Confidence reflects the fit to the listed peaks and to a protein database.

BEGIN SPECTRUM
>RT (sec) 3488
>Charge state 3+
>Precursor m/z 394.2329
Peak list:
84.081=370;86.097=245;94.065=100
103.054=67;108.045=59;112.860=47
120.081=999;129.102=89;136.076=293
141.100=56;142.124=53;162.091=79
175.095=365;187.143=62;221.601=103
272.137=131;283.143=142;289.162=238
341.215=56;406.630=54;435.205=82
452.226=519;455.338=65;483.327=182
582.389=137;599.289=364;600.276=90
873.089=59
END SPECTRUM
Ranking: {"KLIAGVFYNR": "90%"}
Modified residues: none; Elemental formula: C56H89N15O13; Error: +0.4 ppm; Share of listed intensity explained: 71%; Bonds covered: 4 of 9; Protein match: Endolytic murein transglycosylase (mltG, A0A0H2ZLQ1); Order taken from the database: K1-G5, N9-R10
Fragment annotation: 120.08 = F immonium, 452.23 = y(3), 84.08 = K-NH3 immonium, 599.29 = y(4), 136.08 = Y immonium, 86.10 = L/I immonium, 289.16 = y(2), 483.33 = b(5), 582.39 = b(6), 272.14 = y(2)-NH3, 435.21 = y(3)-NH3, 341.22 = int IAGV

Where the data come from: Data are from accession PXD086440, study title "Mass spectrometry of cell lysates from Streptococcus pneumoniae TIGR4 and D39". The study's record names Streptococcus pneumoniae TIGR4 and Streptococcus pneumoniae D39. Protein digestion was performed with trypsin. Spectra from Q Exactive HF.